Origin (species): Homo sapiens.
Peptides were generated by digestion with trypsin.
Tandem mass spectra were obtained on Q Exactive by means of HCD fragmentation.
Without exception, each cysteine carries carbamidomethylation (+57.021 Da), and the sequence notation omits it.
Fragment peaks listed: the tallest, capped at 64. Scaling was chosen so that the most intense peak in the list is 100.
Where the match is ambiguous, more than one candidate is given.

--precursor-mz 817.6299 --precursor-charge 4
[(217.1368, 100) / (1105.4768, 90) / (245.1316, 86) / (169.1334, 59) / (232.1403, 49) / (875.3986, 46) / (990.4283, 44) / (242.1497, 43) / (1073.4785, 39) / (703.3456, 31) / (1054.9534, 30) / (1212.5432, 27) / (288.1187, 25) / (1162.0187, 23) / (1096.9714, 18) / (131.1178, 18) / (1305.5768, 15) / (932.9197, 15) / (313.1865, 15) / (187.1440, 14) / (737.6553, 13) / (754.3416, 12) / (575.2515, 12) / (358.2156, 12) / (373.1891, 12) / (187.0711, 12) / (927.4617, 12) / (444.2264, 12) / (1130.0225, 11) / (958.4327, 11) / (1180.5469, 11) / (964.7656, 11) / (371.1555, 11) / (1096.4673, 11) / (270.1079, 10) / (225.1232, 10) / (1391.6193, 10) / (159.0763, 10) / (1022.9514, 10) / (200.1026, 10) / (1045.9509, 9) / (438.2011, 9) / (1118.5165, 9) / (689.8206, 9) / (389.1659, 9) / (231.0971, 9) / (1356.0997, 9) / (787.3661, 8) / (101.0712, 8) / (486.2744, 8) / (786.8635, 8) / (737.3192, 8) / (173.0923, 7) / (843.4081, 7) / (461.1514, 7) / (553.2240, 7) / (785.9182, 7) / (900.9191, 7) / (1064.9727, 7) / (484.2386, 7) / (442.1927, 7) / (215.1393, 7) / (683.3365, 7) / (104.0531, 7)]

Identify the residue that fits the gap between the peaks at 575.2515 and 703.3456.
Subtraction gives 128.0941, which matches the residue mass of lysine (K) (128.0950).

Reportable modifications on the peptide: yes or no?
Yes, this peptide has oxidation on M19.

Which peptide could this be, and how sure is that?
IMLQATGETITEDDIEELM(+15.99)KDGDKNNDGR
Probability: 0.99
Close rivals: nothing close

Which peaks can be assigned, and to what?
{"217.1368": "a2", "1105.4768": "y19++", "245.1316": "b2", "232.1403": "y2", "875.3986": "y8", "990.4283": "y9", "242.1497": "int(LQ)", "1073.4785": "y19-CH4SO++", "703.3456": "y6", "1054.9534": "y18++", "1212.5432": "y21++", "288.1187": "int(TGE)", "1162.0187": "y20++", "1096.9714": "y19-NH3++", "1305.5768": "y23++", "932.9197": "y16++", "313.1865": "int(LQA)", "187.1440": "int(TI-CO)", "737.6553": "y19+++ iso1", "754.3416": "y13++", "575.2515": "y5", "358.2156": "b3", "373.1891": "int(MLQ)", "187.0711": "int(GE)", "927.4617": "b9-H2O", "444.2264": "int(MLQA)", "1130.0225": "y20-CH4SO++", "1180.5469": "y21-CH4SO++", "1096.4673": "y19-H2O++", "270.1079": "int(TGE-H2O)", "1391.6193": "y25++", "159.0763": "int(TG)", "1022.9514": "y18-CH4SO++", "200.1026": "int(QA)", "1045.9509": "y18-H2O++", "438.2011": "y8++", "1118.5165": "y10", "689.8206": "y12++", "389.1659": "int(TGET)", "231.0971": "int(ET)", "1356.0997": "y24++", "101.0712": "Imm-Q", "486.2744": "b4", "737.3192": "y19+++", "173.0923": "int(AT)", "461.1514": "int(TEDD)", "900.9191": "y16-CH4SO++", "215.1393": "int(TI)", "104.0531": "Imm-M"}

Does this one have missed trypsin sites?
2 missed: after K20 and K24.